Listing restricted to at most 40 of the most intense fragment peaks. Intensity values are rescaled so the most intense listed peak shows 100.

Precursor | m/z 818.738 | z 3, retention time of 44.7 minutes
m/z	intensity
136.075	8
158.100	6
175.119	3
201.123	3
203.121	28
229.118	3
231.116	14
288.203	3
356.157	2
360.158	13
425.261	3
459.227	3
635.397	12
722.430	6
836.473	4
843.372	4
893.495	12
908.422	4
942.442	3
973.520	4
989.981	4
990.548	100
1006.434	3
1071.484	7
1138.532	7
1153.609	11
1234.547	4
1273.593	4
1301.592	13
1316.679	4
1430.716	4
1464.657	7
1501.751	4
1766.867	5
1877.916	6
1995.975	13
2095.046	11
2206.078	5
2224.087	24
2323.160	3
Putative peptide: MVEVTQGAHANYYPGNSPLHLR, probability 0.99
PTMs: none
Molecular formula: C108H164N32O32S
Calculated mass: 2453.1910 Da
Cleavages seen: 17 of 21
Protein match: Coenzyme A disulfide reductase (cdr, Q99VC0)
Species: Staphylococcus aureus
Measured neutral mass: 2453.192 Da
Order not shown by the fragments: T5-Q6, G7-H9, P18-L19
Peak labels: y1 (175.12), y2 (288.20), y3 (425.26), y5 (635.40), y6 (722.43), y7 (836.47), y8 (893.50), y9 (990.55), y10 (1153.61), y11 (1316.68), y12 (1430.72), y13 (1501.75), y16 (1766.87), y18 (1995.98), y19 (2095.05), y20 (2224.09), y21 (2323.16), b2 (231.12), b3 (360.16), b4 (459.23), b11 (1138.53), b12 (1301.59), b13 (1464.66), y9-NH3 (973.52), y17-NH3 (1877.92), y18-NH3++ (989.98), y20-H2O (2206.08), a2 (203.12), a12 (1273.59), int. VT (201.12), int. VE (229.12), int. PGNS (356.16), immonium Y (136.08)

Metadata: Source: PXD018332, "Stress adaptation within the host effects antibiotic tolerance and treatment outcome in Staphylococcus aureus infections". This one is from Staphylococcus aureus. Experimental condition: extract: insoluble protein fraction, trypsin digest. The protein sample was treated with trypsin for digestion. Instrument used: Q Exactive.